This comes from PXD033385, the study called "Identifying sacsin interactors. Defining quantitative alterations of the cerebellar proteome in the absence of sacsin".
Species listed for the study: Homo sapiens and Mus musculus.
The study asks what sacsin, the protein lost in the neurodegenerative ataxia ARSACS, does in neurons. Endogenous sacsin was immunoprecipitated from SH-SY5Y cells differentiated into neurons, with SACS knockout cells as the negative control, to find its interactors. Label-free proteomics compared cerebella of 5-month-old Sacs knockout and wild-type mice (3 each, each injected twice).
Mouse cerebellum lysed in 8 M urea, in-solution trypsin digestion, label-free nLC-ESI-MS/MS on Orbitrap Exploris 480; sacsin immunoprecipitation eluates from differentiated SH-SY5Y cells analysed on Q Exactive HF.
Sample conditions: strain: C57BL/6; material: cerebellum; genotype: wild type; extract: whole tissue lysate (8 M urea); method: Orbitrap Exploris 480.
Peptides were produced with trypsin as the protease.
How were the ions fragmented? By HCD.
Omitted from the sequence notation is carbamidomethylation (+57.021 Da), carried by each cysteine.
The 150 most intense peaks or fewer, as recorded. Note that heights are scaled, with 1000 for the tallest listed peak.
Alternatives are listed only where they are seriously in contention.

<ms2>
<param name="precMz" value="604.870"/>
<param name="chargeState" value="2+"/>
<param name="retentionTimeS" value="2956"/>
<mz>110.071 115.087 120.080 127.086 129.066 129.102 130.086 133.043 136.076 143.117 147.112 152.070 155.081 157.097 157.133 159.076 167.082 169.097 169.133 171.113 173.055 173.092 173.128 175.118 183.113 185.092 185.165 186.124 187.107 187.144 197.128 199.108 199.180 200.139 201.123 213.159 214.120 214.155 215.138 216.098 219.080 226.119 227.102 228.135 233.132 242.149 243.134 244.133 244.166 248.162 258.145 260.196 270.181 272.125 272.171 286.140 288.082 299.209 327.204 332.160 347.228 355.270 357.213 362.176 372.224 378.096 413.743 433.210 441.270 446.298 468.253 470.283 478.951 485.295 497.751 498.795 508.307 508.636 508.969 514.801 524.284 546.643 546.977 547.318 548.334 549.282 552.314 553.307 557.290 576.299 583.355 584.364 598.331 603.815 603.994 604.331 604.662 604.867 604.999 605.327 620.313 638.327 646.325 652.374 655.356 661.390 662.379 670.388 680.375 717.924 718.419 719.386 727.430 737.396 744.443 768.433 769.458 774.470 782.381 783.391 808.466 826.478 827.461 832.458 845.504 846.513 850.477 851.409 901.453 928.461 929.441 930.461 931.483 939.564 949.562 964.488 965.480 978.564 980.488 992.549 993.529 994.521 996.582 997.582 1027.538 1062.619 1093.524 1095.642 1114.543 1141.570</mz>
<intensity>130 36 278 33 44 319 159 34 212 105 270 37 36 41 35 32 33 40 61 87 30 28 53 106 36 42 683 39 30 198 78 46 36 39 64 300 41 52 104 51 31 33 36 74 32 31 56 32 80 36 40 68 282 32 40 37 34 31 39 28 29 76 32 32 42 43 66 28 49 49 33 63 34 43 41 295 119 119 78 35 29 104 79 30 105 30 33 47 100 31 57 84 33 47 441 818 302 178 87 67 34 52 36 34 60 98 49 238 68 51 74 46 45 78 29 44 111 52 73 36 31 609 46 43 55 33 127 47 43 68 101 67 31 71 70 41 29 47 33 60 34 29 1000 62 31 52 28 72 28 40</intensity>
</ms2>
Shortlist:
#1 LVGLGVSHSVLK, probability 99%
Molecular formula: C55H97N15O15; Calculated monoisotopic mass: 1207.7289 Da; Share of listed intensity explained: 44%; Protein: Cytochrome b-c1 complex subunit 2, mitochondrial (Uqcrc2, Q9DB77); Location: 220-231; Termini: one end was not made by the enzyme; Stretches of unproven order: none
Peak annotations: 147.112 [y1], 260.196 [y2], 446.298 [y4], 583.355 [y5], 670.388 [y6], 769.458 [y7], 826.478 [y8], 413.743 [y8²⁺], 939.564 [y9], 470.283 [y9²⁺], 996.582 [y10], 498.795 [y10²⁺], 1095.642 [y11], 548.334 [y11²⁺], 213.159 [b2], 270.181 [b3], 850.477 [b9], 129.102 [y1-H2O], 130.086 [y1-NH3], 652.374 [y6-H2O], 808.466 [y8-H2O], 978.564 [y10-H2O], 832.458 [b9-H2O], 185.165 [a2], 604.867 [precursor²⁺], 143.117 [int. GL-CO], 157.097 [int. VG], 169.097 [int. VS-H2O], 171.113 [int. GL], 187.107 [int. VS], 228.135 [int. GLG], 327.204 [int. VGLG], 357.213 [int. LGVS], 110.071 [immonium H], 997.582 [y10+i]